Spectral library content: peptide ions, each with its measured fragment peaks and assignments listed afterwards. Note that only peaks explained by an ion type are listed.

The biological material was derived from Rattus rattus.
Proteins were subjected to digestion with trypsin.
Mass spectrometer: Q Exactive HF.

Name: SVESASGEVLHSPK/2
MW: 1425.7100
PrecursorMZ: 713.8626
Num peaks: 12
110.0714 15 immonium H
129.1020 12 y1-H2O
159.1126 100 a2
187.1073 39 b2
225.0986 9 internal-HS
244.1653 15 y2
331.1976 15 y3
468.2510 8 y4
866.4659 13 y8
953.4889 14 y9
1024.5449 8 y10
1240.5959 11 y12
Chance of being right: 99%

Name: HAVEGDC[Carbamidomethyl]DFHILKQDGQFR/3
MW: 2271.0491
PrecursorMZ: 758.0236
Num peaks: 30
175.1190 15 y1
181.1083 55 a2
209.1033 100 b2
223.1550 10 internal-HI-CO
251.1504 9 internal-HI
276.0650 6 internal-DC[Carbamidomethyl]
285.1342 17 internal-FH
290.1611 35 b3-H2O
305.1613 6 y2-NH3
308.1716 16 b3
322.1875 5 y2
398.2186 9 internal-FHI
437.2150 9 b4
507.2676 84 y4
584.7280 19 b10^2
609.2635 5 b6
621.3409 7 y10^2
622.2939 21 y5
694.8747 6 y11^2
750.3527 33 y6
832.4053 6 y13^2
878.4478 42 y7
884.3198 22 b8
982.9480 5 y16^2
991.5320 72 y8
1003.3925 12 a9
1031.3885 34 b9
1104.6161 37 y9
1241.6766 14 y10
1388.7365 6 y11
Chance of being right: 99%

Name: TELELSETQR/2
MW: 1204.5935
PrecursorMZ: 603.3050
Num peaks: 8
86.0970 63 immonium L/I
175.1194 41 y1
203.1032 100 a2
231.0981 89 b2
620.2944 48 y5
733.3829 57 y6
862.4283 28 y7
975.5112 45 y8
Chance of being right: 99%

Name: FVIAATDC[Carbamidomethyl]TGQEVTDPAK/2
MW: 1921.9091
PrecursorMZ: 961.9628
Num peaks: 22
147.1125 10 y1
169.0963 6 internal-PA
173.0923 7 internal-AT
185.1280 24 internal-IA
218.1504 8 y2
219.1492 100 a2
247.1441 100 b2
256.1663 15 internal-IAA
284.1985 8 internal-VIA
297.1937 10 y3-H2O
315.2026 70 y3
360.2289 22 b3
430.2367 7 y4
431.2663 12 b4
531.2799 23 y5
630.3467 12 y6
759.3884 9 y7
944.4703 8 y9
1205.5405 12 y11
1320.5804 10 y12
1421.6296 15 y13
1492.6459 10 y14
Chance of being right: 99%